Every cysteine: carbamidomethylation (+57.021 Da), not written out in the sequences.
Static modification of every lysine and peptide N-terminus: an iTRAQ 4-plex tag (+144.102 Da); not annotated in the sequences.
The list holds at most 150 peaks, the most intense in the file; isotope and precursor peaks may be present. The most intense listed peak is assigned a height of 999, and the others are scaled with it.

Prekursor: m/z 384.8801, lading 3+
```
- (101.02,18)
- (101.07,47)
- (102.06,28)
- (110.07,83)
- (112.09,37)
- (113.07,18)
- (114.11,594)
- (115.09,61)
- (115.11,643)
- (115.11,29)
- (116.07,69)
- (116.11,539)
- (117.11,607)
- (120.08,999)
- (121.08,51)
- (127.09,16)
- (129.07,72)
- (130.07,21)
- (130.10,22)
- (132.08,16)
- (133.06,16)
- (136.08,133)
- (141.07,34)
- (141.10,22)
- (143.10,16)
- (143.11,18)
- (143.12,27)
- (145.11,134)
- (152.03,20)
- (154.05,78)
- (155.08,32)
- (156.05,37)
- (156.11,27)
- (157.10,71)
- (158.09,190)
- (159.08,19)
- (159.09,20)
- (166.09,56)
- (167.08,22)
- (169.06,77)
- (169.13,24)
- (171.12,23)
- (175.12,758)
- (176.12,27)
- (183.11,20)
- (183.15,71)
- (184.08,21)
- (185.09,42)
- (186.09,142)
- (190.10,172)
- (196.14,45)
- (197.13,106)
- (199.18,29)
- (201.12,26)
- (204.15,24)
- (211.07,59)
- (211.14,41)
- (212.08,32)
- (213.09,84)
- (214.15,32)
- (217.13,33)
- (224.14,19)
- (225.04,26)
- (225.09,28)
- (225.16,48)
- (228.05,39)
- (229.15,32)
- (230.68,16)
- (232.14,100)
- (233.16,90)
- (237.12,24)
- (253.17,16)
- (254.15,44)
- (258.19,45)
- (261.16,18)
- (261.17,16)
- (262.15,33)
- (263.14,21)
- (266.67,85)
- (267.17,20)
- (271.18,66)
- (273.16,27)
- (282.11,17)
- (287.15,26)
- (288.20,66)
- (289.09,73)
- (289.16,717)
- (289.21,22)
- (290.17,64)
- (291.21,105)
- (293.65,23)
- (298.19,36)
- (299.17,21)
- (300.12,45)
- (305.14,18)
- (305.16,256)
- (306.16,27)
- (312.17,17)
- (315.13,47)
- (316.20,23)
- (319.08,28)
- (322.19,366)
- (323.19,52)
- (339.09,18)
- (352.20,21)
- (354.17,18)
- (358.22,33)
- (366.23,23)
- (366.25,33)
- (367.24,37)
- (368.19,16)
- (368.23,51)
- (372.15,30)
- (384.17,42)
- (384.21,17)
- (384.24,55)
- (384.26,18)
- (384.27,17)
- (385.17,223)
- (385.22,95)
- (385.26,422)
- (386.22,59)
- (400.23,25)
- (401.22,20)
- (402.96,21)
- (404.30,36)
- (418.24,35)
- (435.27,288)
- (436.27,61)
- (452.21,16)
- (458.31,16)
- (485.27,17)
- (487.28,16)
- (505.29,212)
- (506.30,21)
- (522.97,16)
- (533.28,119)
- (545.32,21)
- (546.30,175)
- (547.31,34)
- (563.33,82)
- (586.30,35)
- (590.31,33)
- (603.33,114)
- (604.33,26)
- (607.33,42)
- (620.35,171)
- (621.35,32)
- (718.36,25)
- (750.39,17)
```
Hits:
1) SGPFGQIFR	tentative, 50%
2) SGPFGQLFR	tentative, 50%
Mass alone cannot separate the I and L versions.
Fragment annotation (first sequence): 120.08 = F immonium, 175.12 = y1, 289.16 = b2, 115.11 = reporter, 117.11 = reporter, 114.11 = reporter, 116.11 = reporter, 322.19 = y2, 435.27 = y3, 305.16 = y2-NH3, 505.29 = a4, 158.09 = y1-NH3, 546.30 = y4-NH3, 620.35 = y5, 186.09 = internal GQ, 145.11 = intact tag, 533.28 = b4, 603.33 = y5-NH3, 232.14 = b1, 233.16 = internal IF-CO, 563.33 = y4, 290.17 = b2 iso1, 436.27 = y3 iso1, 323.19 = y2 iso1, 121.08 = F immonium iso1, 101.07 = Q immonium, 112.09 = R-NH3 immonium, 418.24 = y3-NH3, 547.31 = y4-NH3 iso1, 590.31 = b5, 358.22 = a3, 155.08 = internal GP, 621.35 = y5 iso1, 115.11 = reporter, 306.16 = y2-NH3 iso1, 176.12 = y1 iso1, 604.33 = y5-NH3 iso1, 718.36 = b6, 204.15 = a1, 299.17 = internal GQI, 545.32 = y4-H2O, 506.30 = a4 iso1, 261.16 = internal IF, 750.39 = y6-NH3, 127.09 = internal GP-CO, 261.17 = a2

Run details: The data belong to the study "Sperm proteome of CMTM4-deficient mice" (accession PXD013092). organism=Mus musculus. Recorded for this sample: material: sperm; itraq mix: Cmtm4 knockout and wild type. For digestion, trypsin was used. Data acquired on Q Exactive.